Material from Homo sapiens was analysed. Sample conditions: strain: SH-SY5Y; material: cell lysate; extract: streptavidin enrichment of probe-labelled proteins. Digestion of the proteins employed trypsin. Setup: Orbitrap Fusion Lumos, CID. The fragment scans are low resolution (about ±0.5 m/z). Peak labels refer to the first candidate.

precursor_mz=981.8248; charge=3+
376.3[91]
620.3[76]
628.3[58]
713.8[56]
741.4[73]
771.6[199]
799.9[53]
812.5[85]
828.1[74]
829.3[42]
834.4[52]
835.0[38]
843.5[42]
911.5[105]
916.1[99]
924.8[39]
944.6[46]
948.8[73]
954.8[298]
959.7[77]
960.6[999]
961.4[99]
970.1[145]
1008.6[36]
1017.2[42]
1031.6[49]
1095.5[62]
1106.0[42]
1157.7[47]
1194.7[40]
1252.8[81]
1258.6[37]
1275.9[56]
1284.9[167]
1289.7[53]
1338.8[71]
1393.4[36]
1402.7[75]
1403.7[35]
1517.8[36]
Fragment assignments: b12(2+) = 771.6, b21(2+) = 1284.9, b7 = 911.5, b15-18(2+) = 916.1, y1 = 376.3, b6 = 812.5, y3 = 620.3, y10 = 1402.7, y12(2+) = 828.1, b5 = 741.4, y7 = 1095.5, b4 = 628.3, b11(2+) = 713.8, b13(2+) = 799.9, b10 = 1289.7, b14-18(2+) = 834.4, b9-18 = 1157.7, b18(2+) = 1106.0, y15(2+) = 1017.2, b15(2+) = 924.8, y8 = 1258.6, y6 = 1008.6, y11 = 1517.8, y10+i = 1403.7
Proposed sequence: [TMT6plex]-NNVAIAVTYNHDGSYSM[Oxidation]QIEDK[TMT6plex], 0.99
Modified residues: a TMT 6/10/11-plex tag on the N-terminus, oxidation on M17 and a TMT 6/10/11-plex tag on K22 | Molecular formula: C121[13C]8H201N31[15N]2O43S | Calculated monoisotopic mass: 2942.4486 Da | Precursor error: +1.4 ppm | Cleavages seen: 14 of 21 | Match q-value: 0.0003 | From protein: Methylcrotonoyl-CoA carboxylase subunit alpha, mitochondrial (MCCC1, Q96RQ3) | Residues: 560-581 | Precursor neutral mass: 2942.453 Da | Order not fixed by the main ion series: N1-A4, T8-N10, M17-Q18, E20-D21